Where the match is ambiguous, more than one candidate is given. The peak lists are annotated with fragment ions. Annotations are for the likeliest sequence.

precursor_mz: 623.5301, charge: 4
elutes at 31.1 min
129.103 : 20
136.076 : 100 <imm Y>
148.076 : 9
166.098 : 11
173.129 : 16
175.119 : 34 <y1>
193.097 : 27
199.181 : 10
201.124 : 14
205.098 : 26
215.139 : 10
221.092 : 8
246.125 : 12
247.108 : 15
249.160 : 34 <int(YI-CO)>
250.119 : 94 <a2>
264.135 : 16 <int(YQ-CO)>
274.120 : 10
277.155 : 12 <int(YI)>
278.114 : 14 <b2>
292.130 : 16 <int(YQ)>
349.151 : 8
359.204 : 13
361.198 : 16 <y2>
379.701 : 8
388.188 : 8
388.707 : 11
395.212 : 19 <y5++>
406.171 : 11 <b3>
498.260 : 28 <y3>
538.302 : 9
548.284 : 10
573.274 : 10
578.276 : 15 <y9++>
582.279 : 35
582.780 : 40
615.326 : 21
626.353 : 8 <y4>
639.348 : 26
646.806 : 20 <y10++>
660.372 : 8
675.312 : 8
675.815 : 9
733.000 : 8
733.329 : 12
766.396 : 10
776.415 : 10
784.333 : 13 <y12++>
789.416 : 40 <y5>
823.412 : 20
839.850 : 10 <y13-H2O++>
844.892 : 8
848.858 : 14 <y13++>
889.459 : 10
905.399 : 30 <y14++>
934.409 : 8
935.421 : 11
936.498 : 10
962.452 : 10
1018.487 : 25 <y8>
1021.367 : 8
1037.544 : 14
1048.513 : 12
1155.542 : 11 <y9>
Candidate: [Carbamidomethyl]-GYQYILEC[Carbamidomethyl]DHHGGDYKHWR - 55%
Precursor neutral mass: 2490.091 Da

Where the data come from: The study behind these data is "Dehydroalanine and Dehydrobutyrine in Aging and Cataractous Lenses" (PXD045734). This sample is of Homo sapiens origin. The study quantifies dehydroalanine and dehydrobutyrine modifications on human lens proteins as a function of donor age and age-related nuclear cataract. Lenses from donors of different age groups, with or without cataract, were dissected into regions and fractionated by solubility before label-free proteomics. Lens regions homogenized and split into water-soluble, urea-soluble and urea-insoluble fractions; reduced, alkylated, trypsin-digested, STAGE-tip cleaned; nanoLC C18 90-min gradient, Q Exactive Plus, data-dependent HCD MS/MS. Sample details: material: lens fiber cells; extract: urea-insoluble fraction. Peptides were produced with trypsin as the protease. Peptides were fragmented with HCD.